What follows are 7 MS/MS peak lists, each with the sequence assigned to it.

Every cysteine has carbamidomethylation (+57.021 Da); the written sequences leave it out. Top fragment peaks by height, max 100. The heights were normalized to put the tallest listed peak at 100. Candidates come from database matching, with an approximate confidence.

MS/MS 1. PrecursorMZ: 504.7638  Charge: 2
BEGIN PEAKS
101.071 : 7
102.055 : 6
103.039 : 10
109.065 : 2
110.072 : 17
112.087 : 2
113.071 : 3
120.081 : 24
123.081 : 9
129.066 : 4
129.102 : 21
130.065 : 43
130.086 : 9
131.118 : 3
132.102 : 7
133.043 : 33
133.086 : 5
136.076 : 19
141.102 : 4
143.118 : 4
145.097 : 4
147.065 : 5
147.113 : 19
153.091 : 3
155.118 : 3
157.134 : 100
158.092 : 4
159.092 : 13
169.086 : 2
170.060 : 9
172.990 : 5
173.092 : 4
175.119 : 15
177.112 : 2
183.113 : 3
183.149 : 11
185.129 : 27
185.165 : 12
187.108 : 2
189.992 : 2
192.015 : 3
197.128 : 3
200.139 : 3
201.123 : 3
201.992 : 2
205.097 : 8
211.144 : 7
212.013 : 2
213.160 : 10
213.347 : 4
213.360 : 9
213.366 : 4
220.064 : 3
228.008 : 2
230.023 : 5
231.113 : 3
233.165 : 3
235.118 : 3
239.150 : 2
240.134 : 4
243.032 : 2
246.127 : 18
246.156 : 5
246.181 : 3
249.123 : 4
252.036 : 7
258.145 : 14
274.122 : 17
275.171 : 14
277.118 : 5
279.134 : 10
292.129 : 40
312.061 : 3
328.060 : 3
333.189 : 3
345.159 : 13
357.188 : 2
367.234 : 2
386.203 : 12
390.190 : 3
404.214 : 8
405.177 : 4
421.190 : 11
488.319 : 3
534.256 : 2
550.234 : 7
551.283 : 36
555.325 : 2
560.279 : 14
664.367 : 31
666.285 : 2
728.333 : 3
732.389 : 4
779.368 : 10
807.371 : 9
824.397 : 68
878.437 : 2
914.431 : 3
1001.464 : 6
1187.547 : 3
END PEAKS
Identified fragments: 147.11 (y1 +K), 275.17 (y2 +Q), 404.21 (y3 +E), 551.28 (y4 +F), 664.37 (y5 +L), 824.40 (y6 +C), 185.13 (b2 +AL), 345.16 (b3 +C), 129.10 (y1-H2O), 130.09 (y1-NH3), 258.15 (y2-NH3), 386.20 (y3-H2O), 534.26 (y4-NH3), 807.37 (y6-NH3), 157.13 (a2), 405.18 (int. FEQ), 421.19 (int. CLF), 550.23 (int. CLFE), 101.07 (imm. Q), 102.06 (imm. E), 120.08 (imm. F), 133.04 (imm. C(cam))
Candidate: ALCLFEQK, probability 99%
Molecular formula: C45H73N11O13S | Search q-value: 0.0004 | Observed mass: 1007.513 Da

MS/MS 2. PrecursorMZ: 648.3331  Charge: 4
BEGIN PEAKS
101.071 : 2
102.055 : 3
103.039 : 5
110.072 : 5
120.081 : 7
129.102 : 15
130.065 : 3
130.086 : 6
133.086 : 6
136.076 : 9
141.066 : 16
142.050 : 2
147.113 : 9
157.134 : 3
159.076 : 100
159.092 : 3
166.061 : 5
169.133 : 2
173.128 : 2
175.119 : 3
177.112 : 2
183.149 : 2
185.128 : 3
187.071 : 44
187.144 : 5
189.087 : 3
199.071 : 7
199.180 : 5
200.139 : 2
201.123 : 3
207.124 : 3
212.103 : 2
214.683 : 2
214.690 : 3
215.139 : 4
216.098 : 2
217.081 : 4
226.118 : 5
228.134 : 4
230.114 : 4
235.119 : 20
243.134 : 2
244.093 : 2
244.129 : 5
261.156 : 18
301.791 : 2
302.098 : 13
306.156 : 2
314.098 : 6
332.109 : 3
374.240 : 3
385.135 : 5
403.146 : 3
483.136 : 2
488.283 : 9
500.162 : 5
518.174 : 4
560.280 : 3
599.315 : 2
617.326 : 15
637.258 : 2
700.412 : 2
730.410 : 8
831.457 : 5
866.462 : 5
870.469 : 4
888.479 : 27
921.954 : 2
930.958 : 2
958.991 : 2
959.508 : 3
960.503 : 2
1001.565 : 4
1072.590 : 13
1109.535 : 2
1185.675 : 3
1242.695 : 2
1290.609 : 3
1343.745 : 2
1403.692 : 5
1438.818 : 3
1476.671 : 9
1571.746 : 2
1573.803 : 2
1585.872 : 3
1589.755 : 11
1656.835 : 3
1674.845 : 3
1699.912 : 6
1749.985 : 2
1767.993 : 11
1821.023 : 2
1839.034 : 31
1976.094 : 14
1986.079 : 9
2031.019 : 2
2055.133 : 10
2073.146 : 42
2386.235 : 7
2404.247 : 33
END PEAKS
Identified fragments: 147.11 (y1 +K), 261.16 (y2 +N), 374.24 (y3 +I), 488.28 (y4 +N), 617.33 (y5 +E), 730.41 (y6 +L), 831.46 (y7 +T), 888.48 (y8 +G), 1001.57 (y9 +I), 1767.99 (y16), 1839.03 (y17 +A), 1976.09 (y18 +H), 2073.15 (y19 +P), 2404.25 (y22 +DTD), 187.07 (b2 +DA), 302.10 (b3 +D), 403.15 (b4 +T), 518.17 (b5 +D), 1476.67 (b14), 1589.76 (b15 +L), 930.96 (b18²⁺ +IGT), 129.10 (y1-H2O), 130.09 (y1-NH3), 244.13 (y2-NH3), 599.32 (y5-H2O), 870.47 (y8-H2O), 1749.99 (y16-H2O), 1821.02 (y17-H2O), 2055.13 (y19-H2O), 2386.24 (y22-H2O), 385.14 (b4-H2O), 500.16 (b5-H2O), 1571.75 (b15-H2O), 921.95 (b18-H2O²⁺), 159.08 (a2), 187.14 (int. TL-CO), 189.09 (int. DT-CO), 199.07 (int. DT-H2O), 200.14 (int. NI-CO), 207.12 (int. PH-CO), 215.14 (int. TL), 216.10 (int. EN-CO), 217.08 (int. DT), 228.13 (int. NI), 235.12 (int. PH), 243.13 (int. EL), 244.09 (int. EN), 306.16 (int. PHA), 314.10 (int. DTD-H2O), 332.11 (int. DTD), 102.06 (imm. E), 110.07 (imm. H)
Candidate: DADTDPHAATRPVELIGTLENINK, probability 99%
Molecular formula: C110H180N32O40 | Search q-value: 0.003 | Observed mass: 2589.303 Da

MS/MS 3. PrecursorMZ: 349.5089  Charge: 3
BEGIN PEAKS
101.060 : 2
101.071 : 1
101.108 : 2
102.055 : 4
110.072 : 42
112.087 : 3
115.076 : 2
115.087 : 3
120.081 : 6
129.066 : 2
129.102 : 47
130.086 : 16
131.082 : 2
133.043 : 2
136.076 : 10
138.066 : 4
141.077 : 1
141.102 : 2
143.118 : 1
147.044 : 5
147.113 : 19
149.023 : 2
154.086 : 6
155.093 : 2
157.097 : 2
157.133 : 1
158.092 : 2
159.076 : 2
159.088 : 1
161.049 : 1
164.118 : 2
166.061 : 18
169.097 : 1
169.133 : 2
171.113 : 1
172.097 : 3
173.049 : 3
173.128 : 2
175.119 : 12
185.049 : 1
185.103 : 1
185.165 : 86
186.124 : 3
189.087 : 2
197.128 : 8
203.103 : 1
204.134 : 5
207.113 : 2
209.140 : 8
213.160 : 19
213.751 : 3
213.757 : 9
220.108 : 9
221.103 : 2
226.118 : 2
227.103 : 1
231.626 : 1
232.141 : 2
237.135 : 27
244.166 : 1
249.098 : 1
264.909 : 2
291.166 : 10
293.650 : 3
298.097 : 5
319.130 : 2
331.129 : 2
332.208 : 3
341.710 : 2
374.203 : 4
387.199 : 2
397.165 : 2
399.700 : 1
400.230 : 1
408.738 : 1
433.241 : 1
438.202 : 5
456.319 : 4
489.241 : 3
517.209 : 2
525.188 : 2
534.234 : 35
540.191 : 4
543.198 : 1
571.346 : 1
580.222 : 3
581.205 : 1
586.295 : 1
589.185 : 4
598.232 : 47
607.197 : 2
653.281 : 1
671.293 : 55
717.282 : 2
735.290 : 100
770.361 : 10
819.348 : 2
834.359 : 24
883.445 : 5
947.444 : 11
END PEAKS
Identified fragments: 147.11 (y1 +K), 204.13 (y2 +G), 291.17 (y3 +S), 438.20 (y4 +M[Oxidation]), 598.23 (y5 +C), 735.29 (y6 +H), 834.36 (y7 +V), 947.44 (y8 +L), 213.16 (b2 +VL), 129.10 (y1-H2O), 130.09 (y1-NH3), 186.12 (y2-H2O), 374.20 (y4-CH4SO), 534.23 (y5-CH4SO), 580.22 (y5-H2O), 581.21 (y5-NH3), 671.29 (y6-CH4SO), 717.28 (y6-H2O), 770.36 (y7-CH4SO), 883.45 (y8-CH4SO), 185.17 (a2), 209.14 (int. VH-CO), 237.14 (int. VH), 298.10 (int. HC), 397.17 (int. VHC), 101.11 (imm. K), 110.07 (imm. H), 133.04 (imm. C(cam))
Candidate: VLVHCM[Oxidation]SGK, probability 99%
Molecular formula: C43H75N13O13S2 | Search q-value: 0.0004 | Observed mass: 1045.505 Da

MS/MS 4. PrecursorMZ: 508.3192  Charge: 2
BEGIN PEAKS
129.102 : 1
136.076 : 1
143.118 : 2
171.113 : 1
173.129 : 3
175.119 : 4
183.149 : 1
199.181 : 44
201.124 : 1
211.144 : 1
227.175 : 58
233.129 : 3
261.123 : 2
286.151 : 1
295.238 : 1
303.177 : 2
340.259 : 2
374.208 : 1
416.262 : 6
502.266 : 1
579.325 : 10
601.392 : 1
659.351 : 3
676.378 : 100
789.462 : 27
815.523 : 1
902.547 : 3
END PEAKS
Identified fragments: 175.12 (y1 +R), 303.18 (y2 +Q), 416.26 (y3 +L), 579.33 (y4 +Y), 676.38 (y5 +P), 789.46 (y6 +L), 902.55 (y7 +L), 227.18 (b2 +LL), 340.26 (b3 +L), 286.15 (y2-NH3), 659.35 (y5-NH3), 199.18 (a2), 183.15 (int. LP-CO), 211.14 (int. LP), 233.13 (int. PY-CO), 261.12 (int. PY), 374.21 (int. LPY), 502.27 (int. PYLQ), 136.08 (imm. Y)
Candidate: LLLPYLQR, probability 99%
Molecular formula: C49H82N12O11 | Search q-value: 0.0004 | Observed mass: 1014.624 Da

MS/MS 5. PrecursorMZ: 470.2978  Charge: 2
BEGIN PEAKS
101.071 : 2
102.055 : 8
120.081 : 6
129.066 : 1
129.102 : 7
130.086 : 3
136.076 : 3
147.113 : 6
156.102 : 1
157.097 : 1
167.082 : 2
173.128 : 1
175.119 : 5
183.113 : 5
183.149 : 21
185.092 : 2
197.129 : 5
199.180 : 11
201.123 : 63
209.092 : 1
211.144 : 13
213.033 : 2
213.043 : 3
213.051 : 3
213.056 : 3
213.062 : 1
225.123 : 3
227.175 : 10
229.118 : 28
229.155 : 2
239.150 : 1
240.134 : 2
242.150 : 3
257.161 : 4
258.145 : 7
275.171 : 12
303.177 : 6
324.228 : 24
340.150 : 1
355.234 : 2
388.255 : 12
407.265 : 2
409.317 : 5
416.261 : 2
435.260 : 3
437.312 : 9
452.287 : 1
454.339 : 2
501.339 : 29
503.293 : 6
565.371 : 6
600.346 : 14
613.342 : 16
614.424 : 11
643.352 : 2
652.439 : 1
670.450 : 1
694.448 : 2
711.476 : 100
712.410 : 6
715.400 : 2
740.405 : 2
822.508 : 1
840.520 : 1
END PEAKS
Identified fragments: 147.11 (y1 +K), 275.17 (y2 +Q), 388.26 (y3 +I), 501.34 (y4 +L), 614.42 (y5 +I), 711.48 (y6 +P), 840.52 (y7 +E), 229.12 (b2 +VE), 129.10 (y1-H2O), 130.09 (y1-NH3), 257.16 (y2-H2O), 258.15 (y2-NH3), 694.45 (y6-NH3), 822.51 (y7-H2O), 201.12 (a2), 183.15 (int. PI-CO), 199.18 (int. IL-CO), 211.14 (int. PI), 227.18 (int. IL), 242.15 (int. IQ), 324.23 (int. PIL), 355.23 (int. LIQ), 437.31 (int. PILI), 565.37 (int. PILIQ), 101.07 (imm. Q), 102.06 (imm. E)
Candidate: VEPILIQK, probability 99%
Molecular formula: C44H78N10O12 | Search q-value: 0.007 | Observed mass: 938.581 Da

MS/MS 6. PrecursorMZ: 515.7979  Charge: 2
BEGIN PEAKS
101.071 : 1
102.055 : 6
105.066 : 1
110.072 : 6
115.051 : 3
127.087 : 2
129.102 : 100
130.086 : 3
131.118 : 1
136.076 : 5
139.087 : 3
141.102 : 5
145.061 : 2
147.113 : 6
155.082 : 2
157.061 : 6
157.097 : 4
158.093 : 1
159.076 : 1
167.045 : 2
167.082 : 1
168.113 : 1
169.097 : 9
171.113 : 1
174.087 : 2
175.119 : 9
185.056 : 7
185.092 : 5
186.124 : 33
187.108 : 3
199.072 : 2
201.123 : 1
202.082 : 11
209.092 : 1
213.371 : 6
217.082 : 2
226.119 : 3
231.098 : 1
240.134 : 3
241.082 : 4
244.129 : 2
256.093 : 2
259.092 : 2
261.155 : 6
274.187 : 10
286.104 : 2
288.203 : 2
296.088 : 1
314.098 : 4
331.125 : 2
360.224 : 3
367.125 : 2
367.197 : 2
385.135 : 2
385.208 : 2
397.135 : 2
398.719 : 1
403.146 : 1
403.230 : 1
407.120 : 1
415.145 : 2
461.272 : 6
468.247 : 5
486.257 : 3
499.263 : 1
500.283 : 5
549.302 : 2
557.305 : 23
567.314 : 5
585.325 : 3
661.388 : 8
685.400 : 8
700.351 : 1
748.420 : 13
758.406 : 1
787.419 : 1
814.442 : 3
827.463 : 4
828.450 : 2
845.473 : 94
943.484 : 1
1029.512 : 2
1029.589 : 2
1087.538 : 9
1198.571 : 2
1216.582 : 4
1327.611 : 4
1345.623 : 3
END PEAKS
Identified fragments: 147.11 (y1 +K), 261.16 (y2 +N), 360.22 (y3 +V), 461.27 (y4 +T), 661.39 (y6 +SL), 748.42 (y7 +S), 845.47 (y8 +P), 186.12 (b2 +GK), 129.10 (y1-H2O), 130.09 (y1-NH3), 244.13 (y2-NH3), 827.46 (y8-H2O), 828.45 (y8-NH3), 168.11 (b2-H2O), 169.10 (b2-NH3), 385.21 (int. PSSL), 486.26 (int. PSSLT), 585.33 (int. PSSLTV)
Candidate: GKPSSLTVNK, probability 99%
Molecular formula: C44H79N13O15 | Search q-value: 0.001 | Observed mass: 1029.581 Da

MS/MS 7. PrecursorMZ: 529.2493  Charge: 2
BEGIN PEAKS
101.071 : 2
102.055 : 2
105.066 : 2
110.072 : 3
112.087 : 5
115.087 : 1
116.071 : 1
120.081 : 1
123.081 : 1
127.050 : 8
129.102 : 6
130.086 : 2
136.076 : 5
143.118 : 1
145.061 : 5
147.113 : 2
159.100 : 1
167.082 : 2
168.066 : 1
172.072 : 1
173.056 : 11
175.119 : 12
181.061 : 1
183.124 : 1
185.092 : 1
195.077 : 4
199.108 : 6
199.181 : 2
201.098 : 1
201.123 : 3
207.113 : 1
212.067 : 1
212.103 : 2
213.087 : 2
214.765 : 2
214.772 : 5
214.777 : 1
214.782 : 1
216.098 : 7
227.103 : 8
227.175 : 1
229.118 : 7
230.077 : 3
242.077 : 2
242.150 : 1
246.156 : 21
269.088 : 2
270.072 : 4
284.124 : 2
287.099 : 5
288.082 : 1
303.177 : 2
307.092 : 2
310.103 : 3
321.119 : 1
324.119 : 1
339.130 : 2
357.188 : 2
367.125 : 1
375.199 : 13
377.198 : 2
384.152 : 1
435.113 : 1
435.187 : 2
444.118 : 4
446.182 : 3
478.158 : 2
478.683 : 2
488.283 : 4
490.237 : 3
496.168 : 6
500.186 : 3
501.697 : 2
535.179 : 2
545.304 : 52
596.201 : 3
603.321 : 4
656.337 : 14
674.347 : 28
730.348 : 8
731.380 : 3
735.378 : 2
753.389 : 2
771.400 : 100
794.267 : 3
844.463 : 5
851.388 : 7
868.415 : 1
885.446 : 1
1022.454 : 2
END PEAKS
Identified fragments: 175.12 (y1 +R), 246.16 (y2 +A), 375.20 (y3 +E), 488.28 (y4 +L), 545.30 (y5 +G), 674.35 (y6 +E), 771.40 (y7 +P), 885.45 (y8 +N), 173.06 (b2 +GD), 287.10 (b3 +N), 384.15 (b4 +P), 357.19 (y3-H2O), 656.34 (y6-H2O), 753.39 (y7-H2O), 377.20 (y7-H2O²⁺), 868.42 (y8-NH3), 269.09 (b3-H2O), 270.07 (b3-NH3), 367.13 (b4-NH3), 496.17 (b5-NH3), 145.06 (a2), 199.11 (int. PE-CO), 212.10 (int. NP), 227.10 (int. PE), 230.08 (int. DN), 284.12 (int. PEG), 102.06 (imm. E), 112.09 (imm. R-NH3)
Candidate: GDNPEGLEAR, probability 99%
Molecular formula: C42H68N14O18 | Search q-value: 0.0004 | Observed mass: 1056.484 Da

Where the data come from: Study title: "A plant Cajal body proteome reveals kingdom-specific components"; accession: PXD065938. Organism of origin: Nicotiana benthamiana. Protein digestion was performed with trypsin. These are deconvoluted peaks, so an ion of higher charge, the precursor included, can appear at its 1+ m/z.